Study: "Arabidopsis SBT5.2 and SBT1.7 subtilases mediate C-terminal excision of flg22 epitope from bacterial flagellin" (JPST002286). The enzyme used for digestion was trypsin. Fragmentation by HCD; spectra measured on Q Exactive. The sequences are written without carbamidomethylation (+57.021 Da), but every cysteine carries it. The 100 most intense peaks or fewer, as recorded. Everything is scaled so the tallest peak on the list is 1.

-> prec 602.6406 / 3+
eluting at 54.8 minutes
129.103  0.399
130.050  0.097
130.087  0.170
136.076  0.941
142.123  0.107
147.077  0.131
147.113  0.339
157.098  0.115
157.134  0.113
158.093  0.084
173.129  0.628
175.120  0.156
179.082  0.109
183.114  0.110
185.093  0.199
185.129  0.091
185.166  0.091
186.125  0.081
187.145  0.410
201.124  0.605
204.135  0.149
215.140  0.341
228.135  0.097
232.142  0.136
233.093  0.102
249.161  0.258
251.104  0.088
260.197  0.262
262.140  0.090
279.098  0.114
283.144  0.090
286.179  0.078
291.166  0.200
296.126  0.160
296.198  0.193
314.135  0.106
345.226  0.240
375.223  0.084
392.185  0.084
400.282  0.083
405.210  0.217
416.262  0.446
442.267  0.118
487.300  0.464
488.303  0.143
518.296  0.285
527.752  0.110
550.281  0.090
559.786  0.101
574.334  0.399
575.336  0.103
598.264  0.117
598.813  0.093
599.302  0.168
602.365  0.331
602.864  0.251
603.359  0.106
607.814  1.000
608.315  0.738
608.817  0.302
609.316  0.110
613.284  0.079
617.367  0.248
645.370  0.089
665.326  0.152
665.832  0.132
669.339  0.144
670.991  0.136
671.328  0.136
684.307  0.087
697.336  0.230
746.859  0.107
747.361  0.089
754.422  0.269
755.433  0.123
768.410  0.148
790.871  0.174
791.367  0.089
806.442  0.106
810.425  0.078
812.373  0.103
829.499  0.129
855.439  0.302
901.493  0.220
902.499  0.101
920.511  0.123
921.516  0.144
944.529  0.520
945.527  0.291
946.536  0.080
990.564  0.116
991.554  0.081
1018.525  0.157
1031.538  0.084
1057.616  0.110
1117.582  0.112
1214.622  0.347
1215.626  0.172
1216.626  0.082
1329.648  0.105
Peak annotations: 147.113 (y1 +K) | 204.135 (y2 +G) | 291.166 (y3 +S) | 405.210 (y4 +N) | 518.296 (y5 +I) | 617.367 (y6 +V) | 754.422 (y7 +H) | 901.493 (y8 +F) | 1214.622 (y11 +PSE) | 607.814 (y11²⁺) | 1329.648 (y12 +D) | 665.326 (y12²⁺) | 746.859 (y13²⁺ +Y) | 201.124 (b2 +LS) | 129.103 (y1-H2O) | 130.087 (y1-NH3) | 186.125 (y2-H2O) | 550.281 (y10-H2O²⁺) | 598.813 (y11-H2O²⁺) | 599.302 (y11-NH3²⁺) | 183.114 (b2-H2O) | 296.198 (b3-H2O) | 173.129 (a2) | 296.126 (int. PSE-H2O) | 314.135 (int. PSE) | 392.185 (int. LYD) | 598.264 (int. PSEFH) | 697.336 (int. PSEFHV) | 136.076 (Y immonium) | 608.315 (y11²⁺ 13C) | 608.817 (y11²⁺ 13C2) | 609.316 (y11²⁺ 13C3) | 665.832 (y12²⁺ 13C) | 747.361 (y13²⁺ 13C) | 902.499 (y8 13C) | 1215.626 (y11 13C) | 1216.626 (y11 13C2)
Proposed sequence: LSLYDPSEFHVINSGK (0.99)
Modifications: none; Formula: C82H124N20O26; Precursor mass error: +0.2 ppm; Share of listed intensity explained: 49%; Bonds covered: 12 of 15; Measured neutral mass: 1804.900 Da